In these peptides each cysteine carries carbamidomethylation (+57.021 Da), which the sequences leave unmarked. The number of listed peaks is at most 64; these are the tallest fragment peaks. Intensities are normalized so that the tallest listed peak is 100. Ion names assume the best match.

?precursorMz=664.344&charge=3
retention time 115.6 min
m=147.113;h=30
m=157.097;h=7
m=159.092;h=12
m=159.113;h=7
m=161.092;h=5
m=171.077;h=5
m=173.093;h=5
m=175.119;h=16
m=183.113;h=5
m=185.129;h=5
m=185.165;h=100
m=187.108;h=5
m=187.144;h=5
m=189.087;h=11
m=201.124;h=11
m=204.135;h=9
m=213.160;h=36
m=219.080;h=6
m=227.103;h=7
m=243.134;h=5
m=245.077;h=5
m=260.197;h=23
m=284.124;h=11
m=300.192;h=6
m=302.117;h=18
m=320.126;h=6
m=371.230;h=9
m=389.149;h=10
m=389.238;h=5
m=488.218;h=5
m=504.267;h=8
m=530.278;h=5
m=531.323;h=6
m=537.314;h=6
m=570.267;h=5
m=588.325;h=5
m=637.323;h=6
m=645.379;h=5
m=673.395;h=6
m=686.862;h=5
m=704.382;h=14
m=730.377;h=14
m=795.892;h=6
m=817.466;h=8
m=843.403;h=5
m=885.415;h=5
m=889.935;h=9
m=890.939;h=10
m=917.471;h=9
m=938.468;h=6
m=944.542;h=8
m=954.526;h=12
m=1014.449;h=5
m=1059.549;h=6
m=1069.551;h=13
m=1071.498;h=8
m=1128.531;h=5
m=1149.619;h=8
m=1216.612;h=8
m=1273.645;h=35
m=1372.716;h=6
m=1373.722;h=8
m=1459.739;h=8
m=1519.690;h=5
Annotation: 147.113 (y1 +K) | 260.197 (y2 +L) | 389.238 (y3 +E) | 504.267 (y4 +D) | 704.382 (y6 +SL) | 817.466 (y7 +L) | 954.526 (y8 +H) | 1069.551 (y9 +D) | 1216.612 (y10 +F) | 1273.645 (y11 +G) | 637.323 (y11++) | 1372.716 (y12 +V) | 686.862 (y12++) | 1459.739 (y13 +S) | 730.377 (y13++) | 795.892 (y14++ +M) | 889.935 (y16++ +ST) | 213.160 (b2 +VL) | 300.192 (b3 +S) | 371.230 (y3-H2O) | 185.165 (a2) | 157.097 (VG internal) | 159.113 (SV-CO internal) | 161.092 (ST-CO internal) | 171.077 (ST-H2O internal) | 183.113 (LS-H2O internal) | 187.108 (SV internal) | 189.087 (ST internal) | 201.124 (LS internal) | 219.080 (MS internal) | 243.134 (EL internal) | 245.077 (DE internal) | 302.117 (STM-H2O internal) | 320.126 (STM internal) | 1373.722 (y12 M+1)
Rank 1: VLSTMSVGFDHLSLDELK
Posterior probability: 99%
Alternatives: none close
Modified residues: none
Theoretical neutral mass: 1990.0081 Da
Organism: Dicentrarchus labrax
Observed mass: 1990.010 Da

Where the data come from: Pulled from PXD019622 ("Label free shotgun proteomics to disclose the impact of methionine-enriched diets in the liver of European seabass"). Species: Dicentrarchus labrax. Experimental condition: material: liver; time: 85 days of feeding. Proteolytic enzyme: trypsin. Mass spectrometer: Q Exactive.